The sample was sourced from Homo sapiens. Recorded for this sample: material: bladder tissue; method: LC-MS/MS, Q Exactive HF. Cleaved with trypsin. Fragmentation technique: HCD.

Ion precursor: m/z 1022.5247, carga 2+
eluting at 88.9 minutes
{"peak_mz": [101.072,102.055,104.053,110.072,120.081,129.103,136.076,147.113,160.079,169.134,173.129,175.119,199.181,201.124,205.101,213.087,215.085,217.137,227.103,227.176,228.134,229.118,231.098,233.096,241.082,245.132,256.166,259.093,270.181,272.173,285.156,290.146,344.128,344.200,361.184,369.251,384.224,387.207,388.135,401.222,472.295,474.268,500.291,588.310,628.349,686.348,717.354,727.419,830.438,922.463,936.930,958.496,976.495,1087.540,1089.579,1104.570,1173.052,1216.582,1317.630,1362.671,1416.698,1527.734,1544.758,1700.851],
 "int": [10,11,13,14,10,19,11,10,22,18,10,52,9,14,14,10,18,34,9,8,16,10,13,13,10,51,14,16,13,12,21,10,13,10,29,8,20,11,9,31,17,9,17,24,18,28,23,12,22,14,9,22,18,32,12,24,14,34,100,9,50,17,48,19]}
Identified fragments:
101.072  immonium Q
102.055  immonium E
104.053  immonium M
173.129  VT-CO internal
175.119  y1
201.124  VT internal
213.087  TE-H2O internal
217.137  a2
228.134  VQ internal
231.098  TE internal
241.082  EE-H2O internal
245.132  b2
256.166  VGV internal
259.093  EE internal
285.156  GVQ internal
290.146  y2
344.200  b3
361.184  y3
384.224  VGVQ internal
387.207  MVGV internal
401.222  b4
472.295  a5
474.268  y4
500.291  b5
588.310  y5
628.349  b6
717.354  y6
727.419  b7
830.438  y7
958.496  y8
1087.540  y9
1216.582  y10
1317.630  y11
1416.698  y12
1527.734  y13-NH3
1544.758  y13
1700.851  y15
Suggested sequence: LMVGVQVTEEQLENIADR (99%)
Mass error: +2.0 ppm; Bond coverage: 16 of 17; Protein match: Calcineurin B homologous protein 2 (CHP2, O43745); Location: 142-159; Taxon: Homo sapiens